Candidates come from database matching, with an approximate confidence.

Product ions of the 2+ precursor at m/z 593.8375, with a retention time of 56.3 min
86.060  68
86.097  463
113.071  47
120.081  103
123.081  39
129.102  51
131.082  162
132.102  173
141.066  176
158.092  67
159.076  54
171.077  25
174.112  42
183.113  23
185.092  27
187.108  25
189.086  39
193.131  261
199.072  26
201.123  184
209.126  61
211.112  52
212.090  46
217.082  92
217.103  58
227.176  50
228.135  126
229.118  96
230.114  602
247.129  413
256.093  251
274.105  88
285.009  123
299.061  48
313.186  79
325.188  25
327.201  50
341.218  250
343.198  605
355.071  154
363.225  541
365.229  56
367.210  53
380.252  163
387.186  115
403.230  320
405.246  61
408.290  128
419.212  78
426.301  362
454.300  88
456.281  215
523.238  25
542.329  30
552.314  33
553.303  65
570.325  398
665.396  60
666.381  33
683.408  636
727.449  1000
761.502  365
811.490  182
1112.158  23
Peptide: (+57.02)-TALLNLVGTDL
Probability: 90%
Formula: C52H91N13O18; Calculated monoisotopic mass: 1185.6605 Da; Intensity explained: 51%; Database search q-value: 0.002; Protein: Annexin A8 (Anxa8, O35640); Residues: 317-327; Organism: Mus musculus; Precursor neutral mass: 1185.660 Da; Order not shown by the fragments: V7-T9
Annotated peaks: 683.408 b6 | 343.198 b3 | 230.114 b2 | 86.097 immonium L/I | 247.129 y2 | 570.325 b5 | 256.093 int(GTD-H2O) | 341.218 int(LLN) | 456.281 b4 | 132.102 y1 | 131.082 a1 | 228.135 int(LN) | 387.186 y4-H2O | 229.118 y2-H2O | 217.082 int(TD) | 454.300 int(LLNL) | 274.105 int(GTD) | 553.303 b5-NH3 | 665.396 b6-H2O | 159.076 b1 | 327.201 int(NLV) | 227.176 int(LL) | 189.086 int(TD-CO) | 666.381 b6-NH3 | 552.314 b5-H2O | 542.329 a5 | 199.072 int(TD-H2O) | 325.188 b3-H2O

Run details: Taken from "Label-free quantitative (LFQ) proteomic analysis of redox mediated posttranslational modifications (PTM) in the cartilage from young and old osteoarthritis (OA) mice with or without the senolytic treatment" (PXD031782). Sample from Mus musculus. Sample details: strain: C57BL/6; material: knee joint cartilage; health: osteoarthritis (anterior cruciate ligament transection). Digestion enzyme: trypsin. Instrument used: Q Exactive HF.